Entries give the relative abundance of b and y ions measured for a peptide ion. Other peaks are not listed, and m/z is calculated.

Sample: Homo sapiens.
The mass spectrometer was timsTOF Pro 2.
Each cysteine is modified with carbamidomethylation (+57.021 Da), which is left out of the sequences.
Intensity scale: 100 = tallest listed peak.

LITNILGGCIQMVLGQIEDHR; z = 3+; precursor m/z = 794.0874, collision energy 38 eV
328.223 Th / 63 = b3
533.786 Th / 24 = y9^2
556.247 Th / 39 = y4
668.434 Th / 56 = b6
669.331 Th / 52 = y5
797.390 Th / 47 = y6
828.403 Th / 53 = y14^2
854.411 Th / 100 = y7
856.914 Th / 71 = y15^2
913.456 Th / 76 = y16^2
967.496 Th / 30 = y8
1027.020 Th / 56 = y18^2
1066.564 Th / 48 = y9
1134.085 Th / 68 = y20^2
1325.663 Th / 37 = y11
1438.747 Th / 30 = y12

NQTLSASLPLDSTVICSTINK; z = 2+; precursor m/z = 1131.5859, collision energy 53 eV
344.156 Th / 58 = b3
374.240 Th / 71 = y3
457.241 Th / 52 = b4
544.273 Th / 68 = b5
562.320 Th / 53 = y5
702.342 Th / 18 = b7
722.350 Th / 100 = y6
815.426 Th / 37 = b8
835.434 Th / 52 = y7
934.503 Th / 42 = y8
1035.550 Th / 42 = y9
1122.582 Th / 65 = y10
1237.609 Th / 65 = y11
1427.738 Th / 36 = b14
1447.746 Th / 12 = y13
1647.862 Th / 22 = y15

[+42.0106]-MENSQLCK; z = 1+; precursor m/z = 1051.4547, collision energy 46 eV
307.143 Th / 100 = y2
420.228 Th / 97 = y3
504.176 Th / 86 = b4
632.234 Th / 59 = b5
745.319 Th / 34 = b6
749.361 Th / 52 = y6
878.404 Th / 50 = y7

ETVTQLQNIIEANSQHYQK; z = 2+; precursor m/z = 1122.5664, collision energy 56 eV
438.235 Th / 49 = y3
575.294 Th / 58 = y4
672.356 Th / 36 = b6
790.384 Th / 100 = y6
800.415 Th / 44 = b7
904.427 Th / 53 = y7
975.464 Th / 37 = y8
1104.507 Th / 40 = y9
1140.626 Th / 32 = b10
1217.591 Th / 71 = y10
1330.675 Th / 70 = y11
1444.718 Th / 24 = y12
1685.861 Th / 27 = y14

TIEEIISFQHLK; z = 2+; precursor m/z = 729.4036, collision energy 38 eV
215.139 Th / 64 = b2
344.182 Th / 79 = b3
397.256 Th / 92 = y3
473.224 Th / 72 = b4
525.314 Th / 38 = y4
586.308 Th / 53 = b5
672.383 Th / 94 = y5
699.392 Th / 22 = b6
759.415 Th / 94 = y6
786.424 Th / 45 = b7
872.499 Th / 99 = y7
985.583 Th / 43 = y8
1114.625 Th / 37 = y9
1198.610 Th / 49 = b10
1243.668 Th / 100 = y10

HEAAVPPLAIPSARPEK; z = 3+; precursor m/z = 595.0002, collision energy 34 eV
338.146 Th / 40 = b3
373.208 Th / 9 = y3
392.719 Th / 23 = y7^2
409.183 Th / 64 = b4
443.743 Th / 75 = b9^2
508.251 Th / 82 = b5
600.346 Th / 29 = y5
605.304 Th / 56 = b6
638.375 Th / 60 = y12^2
687.378 Th / 100 = y6
784.431 Th / 40 = y7
815.441 Th / 34 = b8
886.478 Th / 42 = b9
897.515 Th / 30 = y8
968.552 Th / 20 = y9
1081.636 Th / 9 = y10

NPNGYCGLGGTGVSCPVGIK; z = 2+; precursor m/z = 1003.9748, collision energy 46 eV
317.218 Th / 67 = y3
513.340 Th / 41 = y5
546.231 Th / 100 = b5
760.402 Th / 68 = y7
763.283 Th / 75 = b7
876.367 Th / 80 = b8
916.492 Th / 48 = y9
990.410 Th / 65 = b10
1017.540 Th / 43 = y10
1074.561 Th / 49 = y11
1131.583 Th / 41 = y12
1494.610 Th / 29 = b15

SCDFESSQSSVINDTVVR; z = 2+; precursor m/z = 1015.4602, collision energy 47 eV
363.097 Th / 48 = b3
474.303 Th / 64 = y4
589.330 Th / 71 = y5
703.373 Th / 45 = y6
816.457 Th / 70 = y7
915.526 Th / 80 = y8
1002.558 Th / 57 = y9
1089.590 Th / 92 = y10
1217.648 Th / 49 = y11
1304.680 Th / 100 = y12
1391.713 Th / 50 = y13
1520.755 Th / 33 = y14
1556.617 Th / 44 = b14

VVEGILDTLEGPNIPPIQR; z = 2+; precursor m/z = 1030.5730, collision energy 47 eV
385.208 Th / 78 = b4
498.292 Th / 65 = b5
513.314 Th / 60 = y4
610.367 Th / 100 = y5
611.376 Th / 70 = b6
723.451 Th / 84 = y6
837.494 Th / 36 = y7
934.547 Th / 56 = y8
940.535 Th / 27 = b9
991.568 Th / 40 = y9
1126.599 Th / 20 = b11
1334.743 Th / 41 = y12

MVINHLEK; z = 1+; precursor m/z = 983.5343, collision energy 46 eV
389.239 Th / 81 = y3
458.243 Th / 100 = b4
526.298 Th / 64 = y4
595.302 Th / 66 = b5
640.341 Th / 67 = y5
708.386 Th / 86 = b6
753.425 Th / 64 = y6
837.429 Th / 96 = b7

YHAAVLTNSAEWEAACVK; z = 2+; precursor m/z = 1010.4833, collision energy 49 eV
301.130 Th / 48 = b2
372.167 Th / 85 = b3
443.204 Th / 78 = b4
477.249 Th / 63 = y4
542.272 Th / 90 = b5
548.286 Th / 90 = y5
655.356 Th / 67 = b6
677.329 Th / 63 = y6
756.404 Th / 37 = b7
863.408 Th / 39 = y7
870.447 Th / 27 = b8
957.479 Th / 22 = b9
992.451 Th / 18 = y8
1028.516 Th / 33 = b10
1157.559 Th / 50 = b11
1264.563 Th / 67 = y11
1365.610 Th / 27 = y12
1478.694 Th / 100 = y13
1543.718 Th / 59 = b14

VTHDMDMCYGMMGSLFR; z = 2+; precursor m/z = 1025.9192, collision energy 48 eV
322.187 Th / 34 = y2
338.182 Th / 58 = b3
453.209 Th / 79 = b4
522.303 Th / 50 = y4
579.325 Th / 43 = y5
584.250 Th / 42 = b5
699.277 Th / 43 = b6
710.365 Th / 67 = y6
830.317 Th / 24 = b7
841.406 Th / 100 = y7
898.427 Th / 68 = y8
990.348 Th / 14 = b8
1061.491 Th / 37 = y9
1153.411 Th / 35 = b9
1210.433 Th / 11 = b10
1221.521 Th / 23 = y10
1341.473 Th / 27 = b11
1352.562 Th / 38 = y11
1467.589 Th / 39 = y12
1472.514 Th / 26 = b12

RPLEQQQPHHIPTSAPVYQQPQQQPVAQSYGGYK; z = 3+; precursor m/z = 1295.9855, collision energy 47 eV
587.282 Th / 45 = y5
626.321 Th / 77 = b10^2
663.328 Th / 5 = y12^2
682.863 Th / 78 = b11^2
775.884 Th / 100 = y14^2
802.373 Th / 88 = y7
860.948 Th / 73 = b15^2
880.464 Th / 42 = b7
1040.540 Th / 76 = b18^2
1069.531 Th / 34 = y10
1168.598 Th / 66 = b20^2
1261.619 Th / 13 = y23^2
1345.183 Th / 46 = b23^2
1364.718 Th / 28 = b11
1550.760 Th / 22 = y14

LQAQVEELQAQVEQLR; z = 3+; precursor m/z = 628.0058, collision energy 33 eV
242.150 Th / 46 = b2
313.187 Th / 31 = b3
416.262 Th / 51 = y3
441.246 Th / 71 = b4
540.314 Th / 15 = b5
545.304 Th / 99 = y4
644.373 Th / 49 = y5
669.357 Th / 11 = b6
772.431 Th / 80 = y6
785.415 Th / 58 = y13^2
798.399 Th / 76 = b7
843.468 Th / 100 = y7
911.483 Th / 40 = b8
971.527 Th / 44 = y8
1039.542 Th / 33 = b9
1084.611 Th / 33 = y9